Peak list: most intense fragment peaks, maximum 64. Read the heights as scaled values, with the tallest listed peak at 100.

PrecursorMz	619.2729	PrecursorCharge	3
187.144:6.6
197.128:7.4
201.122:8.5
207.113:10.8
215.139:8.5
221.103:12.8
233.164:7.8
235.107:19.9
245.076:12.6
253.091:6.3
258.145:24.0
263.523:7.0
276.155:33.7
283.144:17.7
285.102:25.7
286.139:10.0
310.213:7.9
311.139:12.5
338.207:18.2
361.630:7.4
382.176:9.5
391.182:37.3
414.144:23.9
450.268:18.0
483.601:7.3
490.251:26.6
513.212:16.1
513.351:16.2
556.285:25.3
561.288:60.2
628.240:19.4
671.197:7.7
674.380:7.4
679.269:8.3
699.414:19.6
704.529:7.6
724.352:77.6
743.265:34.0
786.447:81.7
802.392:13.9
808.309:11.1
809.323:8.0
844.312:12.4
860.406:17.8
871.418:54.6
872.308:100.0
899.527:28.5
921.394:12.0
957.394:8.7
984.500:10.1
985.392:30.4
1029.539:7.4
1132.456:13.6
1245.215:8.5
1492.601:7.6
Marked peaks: 207.11 -> internal-YA-CO | 221.10 -> b2-CH4SO | 235.11 -> internal-YA | 245.08 -> internal-DE | 258.15 -> y2-H2O | 276.16 -> y2 | 283.14 -> internal-FY-CO | 285.10 -> b2 | 286.14 -> internal-AVD | 311.14 -> internal-FY | 382.18 -> internal-FYA | 391.18 -> y3 | 414.14 -> b3 | 490.25 -> y4 | 513.21 -> b4 | 561.29 -> y5 | 628.24 -> b5 | 679.27 -> b6-CH4SO | 724.35 -> y6 | 743.27 -> b6 | 808.31 -> b7-CH4SO | 844.31 -> a7 | 871.42 -> y7 | 872.31 -> b7 | 921.39 -> b8-CH4SO | 957.39 -> a8 | 984.50 -> y8 | 985.39 -> b8 | 1132.46 -> b9
Candidate: M(ox)HEVDDELFYAVDEK, probability 0.99
Formula: C81H118N18O30S | Calculated mass: 1854.7982 Da | Precursor error: -0.7 ppm | Intensity explained: 67% | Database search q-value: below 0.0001 | Protein match: Protein translocase subunit SecA (secA, Q8KD18) | Measured neutral mass: 1854.797 Da | Residues whose order the peaks leave open: M1-H2, E14-K15

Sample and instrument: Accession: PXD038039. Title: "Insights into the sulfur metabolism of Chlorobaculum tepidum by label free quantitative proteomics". Species sampled: Chlorobaculum tepidum TLS. The sample: material: whole cell lysate; time: 20 hours post incubation. Proteins were proteolysed with trypsin. Peptides were fragmented with HCD.